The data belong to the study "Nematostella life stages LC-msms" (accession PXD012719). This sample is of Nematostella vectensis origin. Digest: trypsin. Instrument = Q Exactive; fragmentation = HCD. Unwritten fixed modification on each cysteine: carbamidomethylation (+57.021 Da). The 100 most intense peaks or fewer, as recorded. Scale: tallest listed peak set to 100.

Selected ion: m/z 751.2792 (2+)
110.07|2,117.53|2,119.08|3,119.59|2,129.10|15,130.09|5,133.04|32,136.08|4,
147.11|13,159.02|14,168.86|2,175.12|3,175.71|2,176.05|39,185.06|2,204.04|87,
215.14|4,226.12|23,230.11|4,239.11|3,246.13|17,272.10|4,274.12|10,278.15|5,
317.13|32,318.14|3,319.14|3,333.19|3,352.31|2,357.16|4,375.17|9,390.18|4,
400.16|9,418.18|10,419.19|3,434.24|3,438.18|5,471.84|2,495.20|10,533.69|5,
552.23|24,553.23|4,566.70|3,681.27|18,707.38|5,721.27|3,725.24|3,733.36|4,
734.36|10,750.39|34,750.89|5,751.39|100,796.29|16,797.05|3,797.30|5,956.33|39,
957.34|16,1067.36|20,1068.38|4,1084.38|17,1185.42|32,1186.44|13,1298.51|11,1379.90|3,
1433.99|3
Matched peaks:
- 129.10: y1-18
- 130.09: y1-17
- 133.04: imm C(cam)
- 147.11: y1
- 176.05: a1
- 204.04: b1
- 215.14: internal-LT
- 230.11: internal-TQ
- 278.15: y2
- 317.13: b2
- 390.18: a3
- 400.16: b3-18
- 418.18: b3
- 438.18: y3
- 495.20: y4
- 533.69: y9-18^2+
- 552.23: y5
- 553.23: y5 13C
- 681.27: y6
- 796.29: y7
- 797.30: y7 13C
- 956.33: y8
- 957.34: y8 13C
- 1067.36: y9-17
- 1084.38: y9
- 1185.42: y10
- 1186.44: y10 13C
- 1298.51: y11
Sequence: [+43.0058]-CLTQCDEGGCMK
Est. probability: 90%
Next best: none in contention
Modifications: carbamylation on the N-terminus; Monoisotopic mass: 1500.5466 Da; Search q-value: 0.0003; Source protein: Toxin NvePTx1 (v1g239401, A7RMN1); Residues: 61-72; Organism: Nematostella vectensis; Precursor neutral mass: 1500.544 Da